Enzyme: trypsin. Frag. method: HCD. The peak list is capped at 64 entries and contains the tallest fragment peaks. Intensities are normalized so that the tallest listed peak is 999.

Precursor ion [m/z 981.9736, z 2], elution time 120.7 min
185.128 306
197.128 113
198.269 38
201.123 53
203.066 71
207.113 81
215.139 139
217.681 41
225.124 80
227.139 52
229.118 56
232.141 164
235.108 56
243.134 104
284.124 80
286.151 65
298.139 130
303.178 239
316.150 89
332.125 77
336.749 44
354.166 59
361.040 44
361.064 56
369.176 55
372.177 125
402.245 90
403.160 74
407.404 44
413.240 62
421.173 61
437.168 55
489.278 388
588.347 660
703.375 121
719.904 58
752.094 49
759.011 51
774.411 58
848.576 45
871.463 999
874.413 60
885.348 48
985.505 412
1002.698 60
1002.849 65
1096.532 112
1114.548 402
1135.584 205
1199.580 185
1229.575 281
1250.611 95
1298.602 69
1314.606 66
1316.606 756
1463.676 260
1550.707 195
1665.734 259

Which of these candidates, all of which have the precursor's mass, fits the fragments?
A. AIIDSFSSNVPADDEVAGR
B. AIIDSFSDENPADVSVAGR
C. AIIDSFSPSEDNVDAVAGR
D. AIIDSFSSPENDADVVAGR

B, peptide AIIDSFSDENPADVSVAGR.

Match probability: 99%
Peaks accounted for: 871.463 y9, 1316.606 y13, 588.347 y6, 985.505 y10, 1114.548 y11, 489.278 y5, 185.128 b2, 1229.575 y12, 1463.676 y14, 1665.734 y16, 303.178 y3, 1550.707 y15, 232.141 y2, 298.139 internal-IDS-H2O, 703.375 y7, 1096.532 y11-H2O, 402.245 y4, 316.150 internal-IDS, 207.113 internal-SF-CO, 284.124 internal-PAD, 203.066 internal-DS, 1298.602 y13-H2O, 286.151 y3-NH3, 413.240 b4, 774.411 y8, 235.108 internal-SF, 229.118 internal-ID, 437.168 internal-DSFS, 201.123 internal-ID-CO